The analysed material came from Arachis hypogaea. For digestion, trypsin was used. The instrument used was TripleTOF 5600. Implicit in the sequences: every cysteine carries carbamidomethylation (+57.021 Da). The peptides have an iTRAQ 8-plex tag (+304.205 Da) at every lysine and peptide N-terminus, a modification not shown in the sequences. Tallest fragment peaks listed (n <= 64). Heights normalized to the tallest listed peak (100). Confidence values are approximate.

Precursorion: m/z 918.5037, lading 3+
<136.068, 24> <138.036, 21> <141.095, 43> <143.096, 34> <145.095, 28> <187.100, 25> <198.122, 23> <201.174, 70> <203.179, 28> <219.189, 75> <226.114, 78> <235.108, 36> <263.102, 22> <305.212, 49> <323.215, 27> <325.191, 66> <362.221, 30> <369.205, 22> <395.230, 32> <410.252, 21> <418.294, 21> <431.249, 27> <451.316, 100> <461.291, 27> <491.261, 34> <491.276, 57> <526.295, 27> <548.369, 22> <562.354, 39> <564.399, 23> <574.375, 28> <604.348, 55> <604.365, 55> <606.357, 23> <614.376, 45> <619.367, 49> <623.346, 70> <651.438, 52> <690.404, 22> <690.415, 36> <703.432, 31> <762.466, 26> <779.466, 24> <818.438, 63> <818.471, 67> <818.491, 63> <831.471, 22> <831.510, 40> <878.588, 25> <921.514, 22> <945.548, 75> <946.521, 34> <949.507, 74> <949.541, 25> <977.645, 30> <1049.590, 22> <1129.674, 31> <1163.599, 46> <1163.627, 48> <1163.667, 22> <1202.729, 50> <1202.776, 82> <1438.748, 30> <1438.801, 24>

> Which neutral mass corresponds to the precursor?
(m/z − 1.00728) × 3 = 2752.489 Da.

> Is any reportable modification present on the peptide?
Nope.

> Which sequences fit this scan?
GSLGAQMVDFQLPQVVQSLK, probability 0.99

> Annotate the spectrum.
| m/z | ion |
|---|---|
| 451.316 | y1 |
| 564.399 | y2 |
| 651.438 | y3 |
| 977.645 | y6 |
| 1202.729 | y8 |
| 562.354 | b3 |
| 619.367 | b4 |
| 690.404 | b5 |
| 818.471 | b6 |
| 949.507 | b7 |
| 1163.599 | b9 |
| 1438.748 | b11 |
| 762.466 | y4-NH3 |
| 431.249 | b2-H2O |
| 921.514 | a7 |
| 305.212 | tag ion |

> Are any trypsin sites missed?
No site was missed.

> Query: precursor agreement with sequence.
Error -18.7 ppm vs. calculated m/z 918.5208.

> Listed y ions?
y1, y2, y3, y6 and y8.

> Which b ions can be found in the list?
b3, b4, b5, b6, b7, b9 and b11.